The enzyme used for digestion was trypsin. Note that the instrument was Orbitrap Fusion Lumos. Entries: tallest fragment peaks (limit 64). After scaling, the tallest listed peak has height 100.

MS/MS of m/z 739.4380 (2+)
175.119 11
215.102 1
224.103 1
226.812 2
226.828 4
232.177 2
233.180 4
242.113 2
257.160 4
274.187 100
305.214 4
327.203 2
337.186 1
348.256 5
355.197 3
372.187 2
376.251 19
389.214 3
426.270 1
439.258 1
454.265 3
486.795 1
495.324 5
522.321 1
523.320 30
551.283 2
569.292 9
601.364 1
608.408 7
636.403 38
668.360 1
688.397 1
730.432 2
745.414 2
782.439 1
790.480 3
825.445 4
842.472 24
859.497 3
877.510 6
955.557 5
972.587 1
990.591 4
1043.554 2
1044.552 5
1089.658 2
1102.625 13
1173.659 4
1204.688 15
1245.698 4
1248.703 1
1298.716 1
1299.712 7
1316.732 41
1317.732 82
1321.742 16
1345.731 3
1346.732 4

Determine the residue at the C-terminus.
R = arginine.

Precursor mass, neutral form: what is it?
The value is 1476.861 Da, the product of (m/z − 1.00728) and 2.

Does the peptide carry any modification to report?
Yes, modified as follows: a TMTpro tag on the N-terminus.

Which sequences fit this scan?
[+304.2071]-AFLPGSLVDVR (confidence 0.99)

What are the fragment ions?
y(1) +R = 175.119; y(2) +V = 274.187; y(3) +D = 389.214; y(5) +LV = 601.364; y(6) +S = 688.397; y(7) +G = 745.414; y(8) +P = 842.472; y(9) +L = 955.557; y(10) +F = 1102.625; b(1) +[+304.2071]-A = 376.251; b(2) +F = 523.320; b(3) +L = 636.403; b(5) +PG = 790.480; b(6) +S = 877.510; b(7) +L = 990.591; b(8) +V = 1089.658; b(9) +D = 1204.688; y(2)-NH3 = 257.160; y(3)-NH3 = 372.187; y(8)-NH3 = 825.445; b(6)-H2O = 859.497; b(7)-H2O = 972.587; a(1) = 348.256; a(2) = 495.324; a(3) = 608.408; prec-H2O^2 = 730.432; int VD = 215.102; int PGS-H2O = 224.103; int PGS = 242.113; int LPGS = 355.197; int PGSLV = 454.265; int PGSLVD = 569.292; cleaved tag = 305.214

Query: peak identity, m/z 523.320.
The annotation at m/z 523.320 is b(2), which stands for the first 2 residues (AF), charge 1+.

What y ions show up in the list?
y1, y2, y3, y5, y6, y7, y8, y9 and y10.